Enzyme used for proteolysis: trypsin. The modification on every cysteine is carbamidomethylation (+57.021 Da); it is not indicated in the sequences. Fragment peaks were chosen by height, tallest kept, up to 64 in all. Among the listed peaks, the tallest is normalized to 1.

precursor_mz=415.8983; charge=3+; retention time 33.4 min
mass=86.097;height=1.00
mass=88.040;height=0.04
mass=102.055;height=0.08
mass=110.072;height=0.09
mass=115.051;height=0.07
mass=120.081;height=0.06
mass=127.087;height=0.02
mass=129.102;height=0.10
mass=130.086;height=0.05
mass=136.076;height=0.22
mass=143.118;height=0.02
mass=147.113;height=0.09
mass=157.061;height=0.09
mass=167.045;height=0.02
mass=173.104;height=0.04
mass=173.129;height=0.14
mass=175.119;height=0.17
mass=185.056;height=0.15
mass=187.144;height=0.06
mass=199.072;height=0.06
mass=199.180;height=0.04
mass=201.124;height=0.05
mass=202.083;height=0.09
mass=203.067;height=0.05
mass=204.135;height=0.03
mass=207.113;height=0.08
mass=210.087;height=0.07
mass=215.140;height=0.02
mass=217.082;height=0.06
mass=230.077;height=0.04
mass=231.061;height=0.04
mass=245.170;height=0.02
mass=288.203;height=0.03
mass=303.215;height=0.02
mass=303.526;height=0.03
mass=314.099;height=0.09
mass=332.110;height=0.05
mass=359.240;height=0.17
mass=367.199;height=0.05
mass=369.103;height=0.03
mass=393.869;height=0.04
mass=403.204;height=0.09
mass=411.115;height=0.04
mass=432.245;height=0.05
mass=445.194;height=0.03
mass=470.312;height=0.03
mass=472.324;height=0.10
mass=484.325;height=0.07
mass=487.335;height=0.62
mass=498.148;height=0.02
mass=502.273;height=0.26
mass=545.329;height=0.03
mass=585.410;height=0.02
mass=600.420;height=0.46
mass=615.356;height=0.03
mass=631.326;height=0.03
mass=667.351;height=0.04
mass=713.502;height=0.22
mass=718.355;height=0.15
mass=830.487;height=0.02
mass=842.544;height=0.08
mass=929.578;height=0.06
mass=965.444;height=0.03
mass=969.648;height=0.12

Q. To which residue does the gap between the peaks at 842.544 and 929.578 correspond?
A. The peaks are 87.034 apart, matching serine (S) with residue mass 87.032.

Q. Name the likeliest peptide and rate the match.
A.
1. SNDSELIALRK	almost certain

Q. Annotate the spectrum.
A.
86.097,immonium L/I
88.040,immonium D
102.055,immonium E
129.102,y1-H2O
130.086,y1-NH3
147.113,y1
185.056,b2-NH3
199.072,int SE-H2O
202.083,b2
203.067,int DS
217.082,int SE
230.077,int ND
303.215,y2
314.099,int DSE-H2O
332.110,int DSE
445.194,int DSEL
470.312,y4-NH3
487.335,y4
600.420,y5
713.502,y6
842.544,y7
929.578,y8

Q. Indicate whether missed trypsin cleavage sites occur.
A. The chain stayed uncut after R10, which makes 1.

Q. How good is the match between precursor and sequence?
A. Referenced to the computed m/z of 415.8981, the error is +0.5 ppm.